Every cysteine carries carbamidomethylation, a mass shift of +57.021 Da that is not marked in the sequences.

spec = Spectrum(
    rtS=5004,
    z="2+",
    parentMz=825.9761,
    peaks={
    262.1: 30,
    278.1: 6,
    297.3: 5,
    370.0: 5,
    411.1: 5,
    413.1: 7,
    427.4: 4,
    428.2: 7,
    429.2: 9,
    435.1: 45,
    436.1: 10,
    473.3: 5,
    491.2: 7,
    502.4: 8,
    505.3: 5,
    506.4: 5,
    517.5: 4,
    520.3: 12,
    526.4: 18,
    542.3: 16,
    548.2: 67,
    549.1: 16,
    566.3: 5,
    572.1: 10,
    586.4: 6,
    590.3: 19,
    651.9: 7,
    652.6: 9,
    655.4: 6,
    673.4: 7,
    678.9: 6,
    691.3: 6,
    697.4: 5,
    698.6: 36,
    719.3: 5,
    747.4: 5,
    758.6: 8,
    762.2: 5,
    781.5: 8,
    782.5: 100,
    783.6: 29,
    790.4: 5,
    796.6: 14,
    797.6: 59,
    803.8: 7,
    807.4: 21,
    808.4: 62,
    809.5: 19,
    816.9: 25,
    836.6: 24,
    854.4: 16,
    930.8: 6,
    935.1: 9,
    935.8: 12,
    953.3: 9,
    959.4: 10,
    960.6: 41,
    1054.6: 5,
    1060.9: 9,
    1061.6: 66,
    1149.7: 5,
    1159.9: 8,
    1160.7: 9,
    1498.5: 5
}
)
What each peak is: 502.4: y4 | 698.6: y6 +PV | 797.6: y7 +V | 960.6: y8 +Y | 1061.6: y9 +T | 1160.7: y10 +V | 491.2: b4 | 590.3: b5 +V | 691.3: b6 +T | 854.4: b7 +Y | 953.3: b8 +V | 1149.7: b10 +PV | 678.9: y12-H2O++ | 473.3: b4-H2O | 673.4: b6-H2O | 836.6: b7-H2O | 816.9: p-H2O++
Best match: LYTLVTYVPVTTFK(+6)
Confidence: 99%
Modified residues: a heavy SILAC label on K14
Calculated mass: 1649.9376 Da
Precursor mass error: +0.0 ppm
Bond coverage: 6 of 13
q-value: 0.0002
Species: Mus musculus
Observed mass: 1649.938 Da

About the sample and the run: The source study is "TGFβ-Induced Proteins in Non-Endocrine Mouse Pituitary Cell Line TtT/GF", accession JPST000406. The sample was taken from Mus musculus. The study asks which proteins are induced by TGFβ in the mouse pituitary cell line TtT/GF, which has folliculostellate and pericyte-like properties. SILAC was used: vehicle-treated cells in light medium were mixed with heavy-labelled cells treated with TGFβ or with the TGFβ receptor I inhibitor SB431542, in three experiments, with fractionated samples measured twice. The sample: strain: TtT/GF; material: cultured cells; silac mix: vehicle (light) and SB431542 TGFβ receptor I inhibitor (heavy); fraction: fraction 17. Digestion protease: trypsin. The data come from LTQ Orbitrap. Fragment tolerance: 0.5 m/z.